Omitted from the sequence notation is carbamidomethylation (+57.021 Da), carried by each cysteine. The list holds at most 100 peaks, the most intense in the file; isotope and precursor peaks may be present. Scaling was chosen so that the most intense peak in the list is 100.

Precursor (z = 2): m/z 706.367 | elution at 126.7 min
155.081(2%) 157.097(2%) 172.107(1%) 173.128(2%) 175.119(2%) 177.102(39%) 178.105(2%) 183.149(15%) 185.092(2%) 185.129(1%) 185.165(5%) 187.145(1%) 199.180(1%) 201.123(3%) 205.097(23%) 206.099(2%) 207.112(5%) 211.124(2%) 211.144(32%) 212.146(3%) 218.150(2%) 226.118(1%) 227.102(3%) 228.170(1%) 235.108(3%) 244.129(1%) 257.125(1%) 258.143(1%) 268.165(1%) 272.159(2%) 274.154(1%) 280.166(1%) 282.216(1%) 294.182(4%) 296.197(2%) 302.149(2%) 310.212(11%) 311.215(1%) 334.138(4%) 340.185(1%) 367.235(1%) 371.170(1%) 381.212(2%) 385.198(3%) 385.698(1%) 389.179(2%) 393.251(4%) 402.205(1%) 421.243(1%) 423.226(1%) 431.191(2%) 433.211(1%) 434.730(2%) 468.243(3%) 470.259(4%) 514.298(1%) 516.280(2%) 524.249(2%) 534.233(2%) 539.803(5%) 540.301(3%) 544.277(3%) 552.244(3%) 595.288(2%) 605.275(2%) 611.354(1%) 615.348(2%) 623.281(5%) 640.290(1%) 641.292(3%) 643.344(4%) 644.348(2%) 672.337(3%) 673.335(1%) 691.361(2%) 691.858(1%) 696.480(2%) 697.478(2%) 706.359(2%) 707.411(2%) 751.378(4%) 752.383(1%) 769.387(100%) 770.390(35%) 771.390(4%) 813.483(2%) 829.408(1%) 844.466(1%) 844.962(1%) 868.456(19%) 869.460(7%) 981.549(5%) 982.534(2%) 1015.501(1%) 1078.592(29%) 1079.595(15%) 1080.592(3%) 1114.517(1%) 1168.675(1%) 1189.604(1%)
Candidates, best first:
1. GFEPLVPGFSYAK (confidence 99%)
Modified residues: none
Intensity explained: 82%
Taxon: Aquifex aeolicus
Precursor neutral mass: 1410.719 Da
Residues the ladder does not order: G1-F2, G8-F9, A12-K13
What each peak is: 769.39 y7; 177.10 a2; 770.39 y7 iso1; 211.14 int(PL); 1078.59 y10; 205.10 b2; 868.46 y8; 183.15 int(PL-CO); 1079.60 y10 iso1; 310.21 int(PLV); 869.46 y8 iso1; 207.11 int(FS-CO); 981.55 y9; 623.28 int(PGFSYA); 539.80 y10^2; 771.39 y7 iso2; 751.38 y7-H2O; 334.14 b3; 643.34 b6; 385.20 y7^2; 468.24 y4; 544.28 b5; 212.15 int(PL) iso1; 552.24 int(PGFSY); 1080.59 y10 iso2; 540.30 y10^2 iso1; 201.12 y2-NH3; 227.10 int(EP); 672.34 y6; 235.11 int(FS); 381.21 y3; 389.18 int(PGFS); 302.15 int(PGF); 431.19 b4; 644.35 b6 iso1; 178.11 a2 iso1; 155.08 int(PG); 218.15 y2; 434.73 y8^2; 516.28 a5; 206.10 b2 iso1; 615.35 a6; 752.38 y7-H2O iso1; 311.22 int(PLV) iso1; 611.35 int(PLVPGF); 340.19 int(EPL); 367.24 int(LVPG); 385.70 y7^2 iso1; 673.34 y6 iso1

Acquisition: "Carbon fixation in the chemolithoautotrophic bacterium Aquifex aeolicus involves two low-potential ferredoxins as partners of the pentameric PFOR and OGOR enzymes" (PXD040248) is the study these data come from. Material from Aquifex aeolicus was analysed. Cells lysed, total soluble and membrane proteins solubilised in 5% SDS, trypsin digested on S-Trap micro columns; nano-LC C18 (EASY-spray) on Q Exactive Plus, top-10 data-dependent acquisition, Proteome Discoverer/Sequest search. Sample conditions: strain: VF5; material: cells; medium: SME mineral medium with H2/CO2 and thiosulfate; time: late exponential phase; extract: soluble fraction. Protein digestion was performed with trypsin. MS2 fragmentation method: HCD.